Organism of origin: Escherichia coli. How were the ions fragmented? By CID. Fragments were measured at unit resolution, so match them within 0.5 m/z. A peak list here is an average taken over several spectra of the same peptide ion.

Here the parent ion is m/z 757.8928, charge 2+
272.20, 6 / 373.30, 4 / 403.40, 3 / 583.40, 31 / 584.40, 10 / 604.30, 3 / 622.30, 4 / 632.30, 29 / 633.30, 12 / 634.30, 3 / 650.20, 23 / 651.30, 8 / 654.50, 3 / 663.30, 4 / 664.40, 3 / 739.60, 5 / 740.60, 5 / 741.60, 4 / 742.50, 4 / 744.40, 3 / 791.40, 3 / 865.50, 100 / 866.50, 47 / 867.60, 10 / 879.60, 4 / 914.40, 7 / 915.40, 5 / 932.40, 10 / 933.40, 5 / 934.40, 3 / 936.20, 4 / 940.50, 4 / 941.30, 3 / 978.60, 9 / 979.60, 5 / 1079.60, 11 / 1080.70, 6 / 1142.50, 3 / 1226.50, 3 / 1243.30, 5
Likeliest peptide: AC[+57.0215]GFTLPNAPLTPR
Posterior probability: 99%
PTMs: carbamidomethylation on C2; Elemental formula: C67H107N19O19S; Explained intensity: 81%; Backbone bonds with an ion: 7 of 13; Source protein: Allantoate amidohydrolase (allC, P77425)
Interpreted peaks:
* 272.20 = y2
* 373.30 = y3
* 583.40 = y5
* 584.40 = y5 M+1
* 622.30 = a6
* 632.30 = b6-H2O
* 633.30 = b6-H2O M+1
* 650.20 = b6
* 651.30 = b6 M+1
* 654.50 = y6
* 865.50 = y8
* 866.50 = y8 M+1
* 914.40 = b9-H2O
* 932.40 = b9
* 933.40 = b9 M+1
* 978.60 = y9
* 979.60 = y9 M+1
* 1079.60 = y10
* 1080.70 = y10 M+1
* 1142.50 = b11
* 1226.50 = b12-NH3